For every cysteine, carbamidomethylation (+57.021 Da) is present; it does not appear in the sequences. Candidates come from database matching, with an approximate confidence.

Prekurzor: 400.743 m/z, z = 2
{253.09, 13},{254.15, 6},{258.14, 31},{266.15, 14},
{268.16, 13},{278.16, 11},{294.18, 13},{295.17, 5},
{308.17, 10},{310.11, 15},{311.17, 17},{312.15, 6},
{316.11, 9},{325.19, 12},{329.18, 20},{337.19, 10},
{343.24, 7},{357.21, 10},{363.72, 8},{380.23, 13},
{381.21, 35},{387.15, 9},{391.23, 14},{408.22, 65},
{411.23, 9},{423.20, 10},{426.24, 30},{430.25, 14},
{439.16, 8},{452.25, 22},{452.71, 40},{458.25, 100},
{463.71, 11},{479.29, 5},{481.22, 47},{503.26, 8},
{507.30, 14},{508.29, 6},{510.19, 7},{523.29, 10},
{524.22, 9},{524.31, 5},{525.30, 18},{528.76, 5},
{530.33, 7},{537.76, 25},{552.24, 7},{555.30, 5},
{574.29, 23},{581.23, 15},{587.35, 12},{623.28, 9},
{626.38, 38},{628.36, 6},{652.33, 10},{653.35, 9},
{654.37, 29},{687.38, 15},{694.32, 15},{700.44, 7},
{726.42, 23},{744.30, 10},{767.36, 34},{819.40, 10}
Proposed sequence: RGPFPVK
Confidence: leaning, 80%
Observed mass: 799.471 Da
Peak labels:
y3	343.24
y5	587.35
y5^2	294.18
b4	458.25
b5	555.30
b5^2	278.16
b6	654.37
a4	430.25
a6	626.38
Looks chimeric with: EKPAVLGHDEAAYAK/4 at m/z 400.46, with b2 258.14, y3 381.21, b4 426.24, y4 452.25, y5 523.29, b5 525.30, y6 652.33, y7 767.36

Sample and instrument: Sampled organism(s): Myxococcus xanthus. Experimental condition: material: cells; treatment: biotin 100 µM and cephalexin 35 µg/ml; time: 4 h; medium: 1% CTT liquid medium; extract: streptavidin enrichment of biotinylated proteins, on-bead tryptic digest. The sample was digested using trypsin. Note that the data were acquired on Orbitrap Exploris 480 with HCD fragmentation.